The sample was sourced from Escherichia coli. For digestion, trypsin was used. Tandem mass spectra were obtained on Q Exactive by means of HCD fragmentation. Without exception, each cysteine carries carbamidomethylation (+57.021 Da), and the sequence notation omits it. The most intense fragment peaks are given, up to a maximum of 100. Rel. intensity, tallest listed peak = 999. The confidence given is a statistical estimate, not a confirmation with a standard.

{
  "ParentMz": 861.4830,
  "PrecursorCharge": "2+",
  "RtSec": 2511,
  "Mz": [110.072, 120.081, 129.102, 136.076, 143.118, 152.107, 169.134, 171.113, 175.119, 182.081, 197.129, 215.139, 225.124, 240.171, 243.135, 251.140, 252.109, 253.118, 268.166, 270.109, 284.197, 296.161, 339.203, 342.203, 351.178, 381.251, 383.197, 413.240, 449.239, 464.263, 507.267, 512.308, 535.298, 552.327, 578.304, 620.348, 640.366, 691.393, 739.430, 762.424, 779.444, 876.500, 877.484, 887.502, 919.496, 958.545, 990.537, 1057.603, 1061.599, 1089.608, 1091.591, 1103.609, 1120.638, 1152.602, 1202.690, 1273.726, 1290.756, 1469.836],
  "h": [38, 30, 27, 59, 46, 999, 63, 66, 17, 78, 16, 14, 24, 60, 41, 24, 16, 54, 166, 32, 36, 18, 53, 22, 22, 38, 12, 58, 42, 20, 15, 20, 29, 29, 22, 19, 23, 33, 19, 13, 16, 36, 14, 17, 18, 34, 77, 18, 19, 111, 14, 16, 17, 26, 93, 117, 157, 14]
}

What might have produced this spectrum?
AVLEVAGVHNVLAK(+68.03)AY
Reliability: 0.90

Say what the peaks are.
Imm-H = 110.07; Imm-Y = 136.08; a2 = 143.12; b2 = 171.11; y1 = 182.08; y2 = 253.12; b3 = 284.20; internal AK(+68.03)A = 339.20; internal VLE = 342.20; internal VHN = 351.18; internal LAK(+68.03) = 381.25; b4 = 413.24; y3 = 449.24; internal HNVL = 464.26; b5 = 512.31; b7 = 640.37; b8 = 739.43; b9 = 876.50; b10 = 990.54; b11 = 1089.61; b12 = 1202.69; b13 = 1273.73; b14 = 1469.84

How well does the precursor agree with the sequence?
m/z (calc) = 861.4829; error = +0.1 ppm.

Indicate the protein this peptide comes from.
Small ribosomal subunit protein uS5 (rpsE, P0A7W3), residues 113 to 128.